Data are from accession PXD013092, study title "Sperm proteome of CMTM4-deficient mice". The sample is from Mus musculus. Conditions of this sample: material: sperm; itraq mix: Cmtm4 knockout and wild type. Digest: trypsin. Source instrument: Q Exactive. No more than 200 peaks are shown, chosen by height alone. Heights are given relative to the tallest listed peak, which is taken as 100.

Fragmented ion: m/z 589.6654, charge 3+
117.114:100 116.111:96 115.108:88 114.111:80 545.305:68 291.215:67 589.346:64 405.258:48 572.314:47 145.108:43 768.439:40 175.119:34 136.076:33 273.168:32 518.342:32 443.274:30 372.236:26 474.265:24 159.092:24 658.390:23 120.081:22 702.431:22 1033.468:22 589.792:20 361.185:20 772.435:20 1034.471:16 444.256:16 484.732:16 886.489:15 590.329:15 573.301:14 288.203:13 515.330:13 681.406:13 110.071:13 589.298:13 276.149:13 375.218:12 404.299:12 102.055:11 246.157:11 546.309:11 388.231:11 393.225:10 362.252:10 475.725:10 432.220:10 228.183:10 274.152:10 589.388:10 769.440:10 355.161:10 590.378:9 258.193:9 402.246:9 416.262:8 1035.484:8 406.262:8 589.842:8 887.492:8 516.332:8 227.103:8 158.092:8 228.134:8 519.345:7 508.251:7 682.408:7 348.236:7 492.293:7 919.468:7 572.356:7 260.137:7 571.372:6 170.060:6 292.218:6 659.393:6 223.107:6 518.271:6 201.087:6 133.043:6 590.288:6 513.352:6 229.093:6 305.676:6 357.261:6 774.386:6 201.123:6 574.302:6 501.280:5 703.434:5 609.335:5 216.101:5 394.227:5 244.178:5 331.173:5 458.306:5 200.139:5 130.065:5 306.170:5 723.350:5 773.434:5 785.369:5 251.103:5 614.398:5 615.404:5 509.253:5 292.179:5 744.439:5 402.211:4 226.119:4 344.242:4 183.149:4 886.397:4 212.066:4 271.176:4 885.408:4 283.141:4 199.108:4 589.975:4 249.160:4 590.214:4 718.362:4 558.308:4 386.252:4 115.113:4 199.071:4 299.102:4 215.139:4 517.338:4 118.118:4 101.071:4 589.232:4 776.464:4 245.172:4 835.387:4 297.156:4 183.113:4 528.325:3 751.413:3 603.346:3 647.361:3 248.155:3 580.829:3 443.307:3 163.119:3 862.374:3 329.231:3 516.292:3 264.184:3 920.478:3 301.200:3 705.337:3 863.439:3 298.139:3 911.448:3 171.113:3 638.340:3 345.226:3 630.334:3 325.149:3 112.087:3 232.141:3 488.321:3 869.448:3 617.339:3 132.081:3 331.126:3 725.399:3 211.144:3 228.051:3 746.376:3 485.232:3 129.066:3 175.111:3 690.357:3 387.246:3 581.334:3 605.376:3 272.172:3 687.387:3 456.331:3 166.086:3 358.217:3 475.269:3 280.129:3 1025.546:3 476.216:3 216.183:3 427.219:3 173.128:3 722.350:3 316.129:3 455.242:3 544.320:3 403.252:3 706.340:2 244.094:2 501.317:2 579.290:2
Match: (itraq4)-TDIAINNISYLNK(itraq4)
Confidence: 99%
Modifications: an iTRAQ 4-plex tag on the N-terminus and an iTRAQ 4-plex tag on K13
Chemical formula: C73[13C]6H131N19[15N]2O24
Backbone bonds with an ion: 11 of 12
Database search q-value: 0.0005
From protein: Cilia and flagella-associated protein 47 (Cfap47, A0A0G2JEB6)
Location: 285-297
Species: Mus musculus
Observed mass: 1765.974 Da
Peak labels: [(291.215, "y1"), (405.258, "y2"), (518.342, "y3"), (681.406, "y4"), (768.439, "y5"), (246.157, "b1"), (361.185, "b2"), (474.265, "b3"), (545.305, "b4"), (658.390, "b5"), (772.435, "b6"), (387.246, "y2-H2O"), (388.231, "y2-NH3"), (501.317, "y3-NH3"), (751.413, "y5-NH3"), (869.448, "b7-NH3"), (744.439, "a6"), (136.076, "Imm-Y"), (145.108, "intact tag"), (114.111, "tag reporter"), (115.108, "tag reporter"), (115.113, "tag reporter"), (116.111, "tag reporter"), (117.114, "tag reporter"), (118.118, "tag reporter 13C"), (292.218, "y1 13C"), (406.262, "y2 13C"), (475.269, "b3 13C"), (519.345, "y3 13C"), (546.309, "b4 13C"), (659.393, "b5 13C"), (682.408, "y4 13C"), (769.440, "y5 13C"), (773.434, "b6 13C")]